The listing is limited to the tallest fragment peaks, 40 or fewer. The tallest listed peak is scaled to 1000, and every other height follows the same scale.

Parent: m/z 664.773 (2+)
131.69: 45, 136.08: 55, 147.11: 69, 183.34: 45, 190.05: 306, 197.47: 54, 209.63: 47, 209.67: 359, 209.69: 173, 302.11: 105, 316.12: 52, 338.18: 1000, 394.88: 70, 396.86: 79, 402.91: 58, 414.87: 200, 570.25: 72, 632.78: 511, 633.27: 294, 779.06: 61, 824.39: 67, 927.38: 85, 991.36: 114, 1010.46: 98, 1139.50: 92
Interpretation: [+42.0106]-M[+15.9949]EGEEKNDYR - fairly confident, 90%
Mods: acetylation on the N-terminus and oxidation on M1 | Calculated mass: 1327.5350 Da | Backbone bonds with an ion: 4 of 9
Annotated peaks:
131.69: 45 = unknown, 136.08: 55 = Imm-Y, 147.11: 69 = unknown, 183.34: 45 = unknown, 190.05: 306 = b1, 197.47: 54 = unknown, 209.63: 47 = unknown, 209.67: 359 = unknown, 209.69: 173 = unknown, 302.11: 105 = unknown, 316.12: 52 = int. EGE, 338.18: 1000 = y2, 394.88: 70 = unknown, 396.86: 79 = unknown, 402.91: 58 = unknown, 414.87: 200 = unknown, 570.25: 72 = y9 2+, 632.78: 511 = unknown, 633.27: 294 = unknown, 779.06: 61 = unknown, 824.39: 67 = y6, 927.38: 85 = unknown, 991.36: 114 = b8, 1010.46: 98 = y8, 1139.50: 92 = y9

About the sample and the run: Source organism: Arabidopsis thaliana. The sample: strain: Columbia-0; genotype: wild type. Digested with trypsin. Fragment spectra were generated by HCD and measured on Q Exactive HF.